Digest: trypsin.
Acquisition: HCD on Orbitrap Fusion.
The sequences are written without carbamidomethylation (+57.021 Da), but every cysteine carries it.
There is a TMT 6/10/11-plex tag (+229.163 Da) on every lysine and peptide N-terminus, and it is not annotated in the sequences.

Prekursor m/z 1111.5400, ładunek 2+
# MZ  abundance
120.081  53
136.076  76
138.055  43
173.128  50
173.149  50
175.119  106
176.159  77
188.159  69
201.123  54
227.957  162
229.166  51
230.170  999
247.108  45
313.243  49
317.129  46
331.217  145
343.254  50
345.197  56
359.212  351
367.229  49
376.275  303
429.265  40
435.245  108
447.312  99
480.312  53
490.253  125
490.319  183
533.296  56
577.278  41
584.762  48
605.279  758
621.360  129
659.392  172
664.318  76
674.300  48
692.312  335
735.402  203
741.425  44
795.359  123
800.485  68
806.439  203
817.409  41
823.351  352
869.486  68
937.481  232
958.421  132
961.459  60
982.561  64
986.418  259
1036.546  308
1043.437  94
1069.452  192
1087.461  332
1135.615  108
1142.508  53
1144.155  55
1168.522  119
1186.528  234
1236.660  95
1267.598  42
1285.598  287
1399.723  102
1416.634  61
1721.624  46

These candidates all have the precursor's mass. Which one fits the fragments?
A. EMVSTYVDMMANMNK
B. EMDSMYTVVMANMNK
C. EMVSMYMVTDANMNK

Option B: EMDSMYTVVMANMNK. b and y ions that find a matching peak: 10 for A, 20 for B and 8 for C.

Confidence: confident
Identified fragments:
mz,ion
136.076,imm(Y)
173.128,TV-CO internal
201.123,TV internal
230.170,cleaved tag
317.129,MAN internal
331.217,a1
359.212,b1
376.275,y1
490.253,b2
490.319,y2
605.279,b3
621.360,y3
664.318,a4
674.300,b4-H2O
692.312,b4
735.402,y4
795.359,a5
806.439,y5
823.351,b5
937.481,y6
958.421,a6
986.418,b6
1036.546,y7
1069.452,b7-H2O
1087.461,b7
1135.615,y8
1168.522,b8-H2O
1186.528,b8
1236.660,y9
1267.598,b9-H2O
1285.598,b9
1399.723,y10
1416.634,b10